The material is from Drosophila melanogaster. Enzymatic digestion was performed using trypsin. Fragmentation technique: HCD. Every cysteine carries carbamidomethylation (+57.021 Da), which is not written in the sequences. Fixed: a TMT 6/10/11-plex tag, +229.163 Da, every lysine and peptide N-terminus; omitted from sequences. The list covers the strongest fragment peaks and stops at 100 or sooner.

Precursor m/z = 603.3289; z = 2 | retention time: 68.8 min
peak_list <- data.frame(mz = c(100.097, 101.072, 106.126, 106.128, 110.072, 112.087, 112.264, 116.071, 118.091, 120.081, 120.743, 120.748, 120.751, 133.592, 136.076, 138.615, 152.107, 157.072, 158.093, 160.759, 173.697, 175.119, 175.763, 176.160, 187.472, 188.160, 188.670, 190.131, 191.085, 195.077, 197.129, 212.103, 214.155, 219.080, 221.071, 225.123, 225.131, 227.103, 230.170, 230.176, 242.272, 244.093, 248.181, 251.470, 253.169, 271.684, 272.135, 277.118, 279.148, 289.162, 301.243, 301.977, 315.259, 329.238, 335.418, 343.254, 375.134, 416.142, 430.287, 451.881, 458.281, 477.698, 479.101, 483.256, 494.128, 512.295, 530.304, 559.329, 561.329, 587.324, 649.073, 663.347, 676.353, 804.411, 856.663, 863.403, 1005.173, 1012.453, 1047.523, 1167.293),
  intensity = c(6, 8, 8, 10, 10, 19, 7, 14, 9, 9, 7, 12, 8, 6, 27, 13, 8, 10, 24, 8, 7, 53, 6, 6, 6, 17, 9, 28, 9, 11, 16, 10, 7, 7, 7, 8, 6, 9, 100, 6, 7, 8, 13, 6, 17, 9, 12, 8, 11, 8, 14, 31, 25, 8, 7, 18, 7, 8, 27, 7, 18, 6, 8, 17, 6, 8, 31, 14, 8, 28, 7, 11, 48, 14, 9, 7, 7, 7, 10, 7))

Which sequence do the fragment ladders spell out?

The precursor is at m/z 603.3289, its charge is 2+, and its neutral mass is 1204.643 Da.

The y ladder begins at 19.018 (water plus a proton) and is read from the C-terminus:
y1 175.119: +156.101 = R
y2 289.162: +114.043 = N
y4 530.304: +241.142 = a mass that would fit L/I + Q
y? 863.403: +333.099 = a mass that would fit M(+15.99) + W
Step from the last y ion to MH+: 342.25 = L/I with the terminal +229.16

Series: b; read from: N-terminus; start: a proton (1.007):
b1 343.254: +342.247 = L/I with the terminal +229.16
b2 430.287: +87.033 = S
b3 561.329: +131.042 = M
b4 676.353: +115.024 = D
b5 804.411: +128.058 = Q
Step from the final b ion to the whole peptide (MH+ - H2O): 383.23 = a gap (residues unknown)

The complement of y 289.162 lies 113.08 from b 804.411: L/I

We match the spectrum to ISMDQLNR, calculated mass 1204.644 Da. The mass differences alone cannot distinguish L from I.

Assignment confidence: confident
Labelled peaks: 101.072 -> immonium Q; 112.087 -> immonium R-NH3; 158.093 -> y1-NH3; 175.119 -> y1; 230.170 -> whole tag; 272.135 -> y2-NH3; 289.162 -> y2; 315.259 -> a1; 343.254 -> b1; 375.134 -> int. MDQ; 430.287 -> b2; 512.295 -> y4-H2O; 530.304 -> y4; 561.329 -> b3; 676.353 -> b4; 804.411 -> b5; 863.403 -> y7